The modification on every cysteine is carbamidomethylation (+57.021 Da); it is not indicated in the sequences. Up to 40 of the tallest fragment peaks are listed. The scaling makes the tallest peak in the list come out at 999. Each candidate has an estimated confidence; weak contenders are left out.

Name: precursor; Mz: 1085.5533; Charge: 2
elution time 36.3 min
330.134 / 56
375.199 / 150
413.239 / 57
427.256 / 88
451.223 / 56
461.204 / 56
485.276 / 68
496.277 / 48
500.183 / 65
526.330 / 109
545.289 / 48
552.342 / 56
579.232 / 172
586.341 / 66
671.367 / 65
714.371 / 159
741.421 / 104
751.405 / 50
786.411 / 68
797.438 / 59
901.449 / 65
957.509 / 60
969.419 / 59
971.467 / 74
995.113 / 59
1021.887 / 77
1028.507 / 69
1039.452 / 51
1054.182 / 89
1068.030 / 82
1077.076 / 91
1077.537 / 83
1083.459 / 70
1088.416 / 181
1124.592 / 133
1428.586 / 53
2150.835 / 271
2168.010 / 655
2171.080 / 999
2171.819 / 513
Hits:
  IDVVVNTASGSVGADAPEIAER: 90%
Modifications: none
Elemental formula: C91H152N26O35
Theoretical neutral mass: 2169.0913 Da
Error: +0.3 ppm
Explained intensity: 17%
Bonds covered: 7 of 21
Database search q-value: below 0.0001
Protein's organism: Caulobacter vibrioides
Residues whose order the peaks leave open: I1-V4, N6-T7, A8-V12, A14-A16, P17-I19, A20-R22
Annotation: 714.371 is y6, 375.199 is y3, 1124.592 is b12-H2O, 526.330 is b5, 741.421 is b7, 427.256 is b4, 971.467 is y9, 1028.507 is y10

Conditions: Species sampled: Caulobacter vibrioides NA1000. Recorded for this sample: strain: NA1000; material: whole cells. The protease here was trypsin. Spectra from timsTOF Pro.